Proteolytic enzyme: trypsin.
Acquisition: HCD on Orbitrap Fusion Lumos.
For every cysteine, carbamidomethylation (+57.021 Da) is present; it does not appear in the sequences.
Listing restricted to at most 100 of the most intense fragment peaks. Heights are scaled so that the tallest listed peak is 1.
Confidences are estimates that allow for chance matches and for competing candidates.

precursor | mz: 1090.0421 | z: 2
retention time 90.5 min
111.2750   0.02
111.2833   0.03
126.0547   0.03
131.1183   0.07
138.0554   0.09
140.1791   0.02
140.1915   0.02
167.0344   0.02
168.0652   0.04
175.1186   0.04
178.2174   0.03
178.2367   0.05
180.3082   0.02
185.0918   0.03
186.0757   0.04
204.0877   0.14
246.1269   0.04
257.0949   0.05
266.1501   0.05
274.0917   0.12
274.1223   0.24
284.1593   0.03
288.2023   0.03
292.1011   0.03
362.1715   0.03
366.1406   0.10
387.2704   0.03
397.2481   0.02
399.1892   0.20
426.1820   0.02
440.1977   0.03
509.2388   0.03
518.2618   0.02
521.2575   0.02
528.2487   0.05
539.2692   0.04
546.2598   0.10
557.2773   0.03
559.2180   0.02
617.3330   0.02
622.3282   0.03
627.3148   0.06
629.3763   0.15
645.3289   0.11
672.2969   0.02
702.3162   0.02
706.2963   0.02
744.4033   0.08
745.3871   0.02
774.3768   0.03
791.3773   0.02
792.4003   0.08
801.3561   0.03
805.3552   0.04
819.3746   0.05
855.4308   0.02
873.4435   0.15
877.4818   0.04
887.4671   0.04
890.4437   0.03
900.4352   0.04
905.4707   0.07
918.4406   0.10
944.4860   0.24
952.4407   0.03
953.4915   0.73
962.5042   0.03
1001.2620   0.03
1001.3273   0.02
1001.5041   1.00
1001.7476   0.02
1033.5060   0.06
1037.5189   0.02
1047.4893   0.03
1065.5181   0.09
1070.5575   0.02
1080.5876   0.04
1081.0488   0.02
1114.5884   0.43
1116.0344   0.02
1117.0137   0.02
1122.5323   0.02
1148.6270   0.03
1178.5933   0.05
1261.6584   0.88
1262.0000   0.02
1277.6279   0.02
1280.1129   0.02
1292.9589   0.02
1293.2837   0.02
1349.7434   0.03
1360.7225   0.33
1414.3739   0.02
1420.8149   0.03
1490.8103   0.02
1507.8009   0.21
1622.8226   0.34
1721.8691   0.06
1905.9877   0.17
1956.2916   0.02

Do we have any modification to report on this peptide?
No modification to report.

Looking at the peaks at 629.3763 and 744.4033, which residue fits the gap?
gap=115.0270; residue=aspartate (D); residue mass=115.0269

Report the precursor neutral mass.
In daltons, 2178.070, from (m/z − 1.00728) × 2.

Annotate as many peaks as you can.
175.1186 -> y1, 288.2023 -> y2, 387.2704 -> y3, 629.3763 -> y6, 744.4033 -> y7, 873.4435 -> y8, 944.4860 -> y9, 1001.5041 -> y10, 1114.5884 -> y11, 1261.6584 -> y12, 1360.7225 -> y13, 1507.8009 -> y14, 1622.8226 -> y15, 1721.8691 -> y16, 1905.9877 -> y18, 953.4915 -> y18++, 1033.5060 -> y19++, 274.1223 -> b2, 557.2773 -> b5, 672.2969 -> b6, 819.3746 -> b7, 918.4406 -> b8, 1065.5181 -> b9, 1178.5933 -> b10, 855.4308 -> y8-H2O, 622.3282 -> y12-H2O++, 745.3871 -> y14-H2O++, 440.1977 -> b4-H2O, 539.2692 -> b5-H2O, 801.3561 -> b7-H2O, 900.4352 -> b8-H2O, 1047.4893 -> b9-H2O, 246.1269 -> a2, 791.3773 -> a7, 890.4437 -> a8, 1037.5189 -> a9, 1081.0488 -> precursor-H2O++, 185.0918 -> internal-PS, 266.1501 -> internal-PSV-H2O, 284.1593 -> internal-PSV, 362.1715 -> internal-VDF, 399.1892 -> internal-PSVD, 509.2388 -> internal-DFVF, 546.2598 -> internal-PSVDF, 645.3289 -> internal-PSVDFV

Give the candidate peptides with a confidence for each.
LCPSVDFVFLGAEDGGQVLR (fairly confident)

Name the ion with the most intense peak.
Assignment for m/z 1001.5041: y10, i.e. the last 10 residues (GAEDGGQVLR), charge 1+.

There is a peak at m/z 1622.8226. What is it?
Peak at m/z 1622.8226, assigned y15: the last 15 residues (DFVFLGAEDGGQVLR), charge 1+.